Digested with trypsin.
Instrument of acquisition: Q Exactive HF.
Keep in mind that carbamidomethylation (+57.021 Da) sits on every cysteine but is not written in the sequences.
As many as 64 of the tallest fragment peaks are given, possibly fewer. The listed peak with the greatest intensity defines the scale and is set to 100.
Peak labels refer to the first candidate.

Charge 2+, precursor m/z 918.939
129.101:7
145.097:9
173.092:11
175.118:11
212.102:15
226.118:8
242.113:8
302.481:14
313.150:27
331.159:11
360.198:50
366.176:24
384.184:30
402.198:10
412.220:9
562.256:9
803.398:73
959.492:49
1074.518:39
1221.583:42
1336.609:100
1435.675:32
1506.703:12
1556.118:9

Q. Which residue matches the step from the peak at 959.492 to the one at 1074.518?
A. The gap amounts to 115.026; the matching residue is aspartate (D) at residue mass 115.027.

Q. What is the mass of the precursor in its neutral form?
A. 1835.863 Da, the result of (m/z minus 1.00728) times 2.

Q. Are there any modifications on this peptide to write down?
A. No, there is none to report.

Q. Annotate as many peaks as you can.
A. 1336.609 y(13), 803.398 y(8), 360.198 y(3), 959.492 y(10), 1221.583 y(12), 1074.518 y(11), 1435.675 y(14), 384.184 b(5)-18, 313.150 b(4)-18, 212.102 b(3)-18, 1506.703 y(15), 175.118 y(1), 173.092 int(AT), 331.159 b(4), 402.198 b(5), 562.256 y(5), 145.097 int(AT-28)

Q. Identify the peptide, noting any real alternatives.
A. ASATAVDFDGVGALSDGQR
Estimated probability: 99%
Could also be: n/a

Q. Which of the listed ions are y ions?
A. y1, y3, y5, y8, y10, y11, y12, y13, y14 and y15.

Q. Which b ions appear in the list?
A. b4 and b5.